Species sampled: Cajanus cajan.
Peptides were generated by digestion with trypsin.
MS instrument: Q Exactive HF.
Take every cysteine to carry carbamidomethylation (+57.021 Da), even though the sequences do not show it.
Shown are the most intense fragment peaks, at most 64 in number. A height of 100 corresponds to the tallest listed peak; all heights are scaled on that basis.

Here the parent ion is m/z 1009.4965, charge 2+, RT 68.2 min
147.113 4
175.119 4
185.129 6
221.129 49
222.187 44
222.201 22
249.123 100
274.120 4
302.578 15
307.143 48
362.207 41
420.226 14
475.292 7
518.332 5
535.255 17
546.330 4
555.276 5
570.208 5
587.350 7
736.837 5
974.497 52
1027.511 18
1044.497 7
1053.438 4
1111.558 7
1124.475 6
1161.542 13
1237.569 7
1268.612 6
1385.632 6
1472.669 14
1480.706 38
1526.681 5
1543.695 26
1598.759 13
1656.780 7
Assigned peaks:
y1 147.113
y2 307.143
y3 420.226
y4 535.255
y8 974.497
y9 1111.558
y11 1385.632
y12 1472.669
y12++ 736.837
y13 1543.695
y14 1656.780
b2 249.123
b3 362.207
b4 475.292
b5 546.330
b9 1044.497
b14 1598.759
y13-NH3 1526.681
a2 221.129
a5 518.332
int IA 185.129
int IC 274.120
int PQTID 555.276
Assignment: TFIIASNCHPQTIDICK
Probability: 99%
Mods: only the fixed ones
Molecular formula: C87H140N24O27S2
Precursor mass error: +1.2 ppm
Explained intensity: 71%
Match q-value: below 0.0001
Protein match: Glycine cleavage system P protein (KK1_004834, A0A151TYW0)
Location: 262-278
Measured neutral mass: 2016.978 Da
Residues whose order the peaks leave open: T1-F2, N7-C8, P10-I13